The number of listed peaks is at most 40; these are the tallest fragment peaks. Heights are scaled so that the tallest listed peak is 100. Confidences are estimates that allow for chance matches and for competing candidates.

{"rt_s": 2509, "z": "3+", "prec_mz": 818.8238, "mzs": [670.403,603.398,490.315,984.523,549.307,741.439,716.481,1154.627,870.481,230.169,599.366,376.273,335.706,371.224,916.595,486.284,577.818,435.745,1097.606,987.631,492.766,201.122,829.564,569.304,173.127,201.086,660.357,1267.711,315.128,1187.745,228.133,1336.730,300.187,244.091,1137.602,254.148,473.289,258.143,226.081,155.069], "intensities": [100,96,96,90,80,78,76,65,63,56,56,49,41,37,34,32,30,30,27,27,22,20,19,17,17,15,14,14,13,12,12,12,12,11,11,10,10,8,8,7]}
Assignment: [+229.1629]-GAQLAAENLGISLASLLLNK[+229.1629]
Chance of being right: 0.99
Modified residues: a TMT 6/10/11-plex tag on the N-terminus and a TMT 6/10/11-plex tag on K20
Theoretical neutral mass: 2453.4623 Da
Share of listed intensity explained: 82%
Residues whose order the peaks leave open: G1-Q3, S12-L13
Matched peaks:
173.127  int IS-CO
201.086  int AE
201.122  int IS
226.081  int EN-H2O
228.133  int NL
230.169  intact tag
244.091  int EN
258.143  int GIS
315.128  int AEN
371.224  int LGIS
376.273  y1
473.289  y2-NH3
486.284  b3
490.315  y2
599.366  b4
603.398  y3
670.403  b5
716.481  y4
741.439  b6
829.564  y5
870.481  b7
916.595  y6
984.523  b8
987.631  y7
1097.606  b9
1137.602  b10-NH3
1154.627  b10
1187.745  y9
1267.711  b11
1336.730  b12-H2O

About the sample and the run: Enzymatic digestion was performed using trypsin. Fragmentation mode: HCD.